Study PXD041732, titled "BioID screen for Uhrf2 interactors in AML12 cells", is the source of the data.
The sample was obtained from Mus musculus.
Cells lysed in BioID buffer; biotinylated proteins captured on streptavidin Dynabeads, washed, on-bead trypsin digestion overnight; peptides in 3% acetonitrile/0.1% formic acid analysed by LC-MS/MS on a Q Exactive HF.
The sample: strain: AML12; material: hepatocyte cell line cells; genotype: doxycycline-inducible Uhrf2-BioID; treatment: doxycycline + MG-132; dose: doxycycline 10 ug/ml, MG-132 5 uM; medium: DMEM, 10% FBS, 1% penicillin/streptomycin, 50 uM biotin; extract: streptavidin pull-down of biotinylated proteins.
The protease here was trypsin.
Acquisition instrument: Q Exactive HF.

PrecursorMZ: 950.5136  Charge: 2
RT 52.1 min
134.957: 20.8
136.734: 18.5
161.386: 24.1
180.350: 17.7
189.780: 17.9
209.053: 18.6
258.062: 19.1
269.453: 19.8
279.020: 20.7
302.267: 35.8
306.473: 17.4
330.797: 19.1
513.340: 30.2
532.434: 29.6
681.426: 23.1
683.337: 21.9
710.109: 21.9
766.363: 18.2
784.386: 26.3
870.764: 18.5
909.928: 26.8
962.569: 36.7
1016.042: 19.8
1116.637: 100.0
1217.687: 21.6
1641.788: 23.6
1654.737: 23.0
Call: TPVGAEQTPGPPSPAPGLVK (good)
Modifications: none; Chemical formula: C85H138N22O27; Mass error: +1.3 ppm; Cleavages seen: 5 of 19; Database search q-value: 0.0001; Protein match: Histone-lysine N-methyltransferase, H3 lysine-36 specific (Nsd1, O88491); Location: 2457-2476; Protein's organism: Mus musculus; Precursor neutral mass: 1899.013 Da
Marked peaks: y5 = 513.340, y7 = 681.426, y10 = 962.569, y12 = 1116.637, y13 = 1217.687, b7 = 683.337, b8 = 784.386